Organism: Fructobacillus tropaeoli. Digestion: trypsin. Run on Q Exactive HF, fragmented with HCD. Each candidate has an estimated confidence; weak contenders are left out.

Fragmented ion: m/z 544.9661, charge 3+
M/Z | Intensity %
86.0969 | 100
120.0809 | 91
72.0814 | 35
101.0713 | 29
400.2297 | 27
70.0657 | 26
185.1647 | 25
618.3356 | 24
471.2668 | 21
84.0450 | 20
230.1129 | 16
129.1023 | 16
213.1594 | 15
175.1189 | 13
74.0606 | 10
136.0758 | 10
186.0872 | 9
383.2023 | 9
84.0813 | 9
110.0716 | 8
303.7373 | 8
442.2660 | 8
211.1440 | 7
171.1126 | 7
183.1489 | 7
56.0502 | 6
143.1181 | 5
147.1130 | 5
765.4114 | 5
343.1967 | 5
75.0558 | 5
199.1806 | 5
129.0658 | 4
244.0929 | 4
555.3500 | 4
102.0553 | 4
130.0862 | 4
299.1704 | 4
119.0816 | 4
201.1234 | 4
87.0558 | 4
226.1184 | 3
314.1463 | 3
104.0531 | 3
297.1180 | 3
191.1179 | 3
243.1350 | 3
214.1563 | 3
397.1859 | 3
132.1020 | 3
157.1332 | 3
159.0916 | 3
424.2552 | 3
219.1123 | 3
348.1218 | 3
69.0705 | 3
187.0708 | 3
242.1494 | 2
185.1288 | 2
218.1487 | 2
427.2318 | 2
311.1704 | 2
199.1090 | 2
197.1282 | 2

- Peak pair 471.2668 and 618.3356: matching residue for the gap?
  Gap of 147.0688 observed, consistent with residue mass 147.0684 for phenylalanine (F).

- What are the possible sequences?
  IVTQIGQQFFAPQR
Estimated confidence: 99%

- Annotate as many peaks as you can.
  70.07 = Imm-P | 72.08 = Imm-V | 74.06 = Imm-T | 84.05 = Imm-Q-NH3 | 86.10 = Imm-L/I | 101.07 = Imm-Q | 120.08 = Imm-F | 143.12 = internal IG-CO | 171.11 = internal IG | 175.12 = y1+ | 185.16 = a2+ | 186.09 = internal GQ | 191.12 = internal FA-CO | 201.12 = internal VT | 213.16 = b2+ | 214.16 = internal QI-CO | 219.11 = internal FA | 226.12 = internal PQ | 230.11 = internal TQ | 242.15 = internal QI | 299.17 = internal QIG | 314.15 = internal GQQ | 343.20 = internal TQI | 383.20 = y6++ | 400.23 = y3+ | 424.26 = b4-H2O+ | 427.23 = internal QIGQ | 442.27 = b4+ | 471.27 = y4+ | 555.35 = b5+ | 618.34 = y5+ | 765.41 = y6+

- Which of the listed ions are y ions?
  y1, y3, y4, y5 and y6.

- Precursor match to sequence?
  A theoretical m/z of 544.9667 puts the error at -1.2 ppm.

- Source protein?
  Folate family ECF transporter S component (FTRO_0080120, A0A3F3H4X2), residues 182 to 195.

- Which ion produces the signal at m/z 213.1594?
  m/z 213.1594 = b2+; the first 2 residues (IV), charge 1+.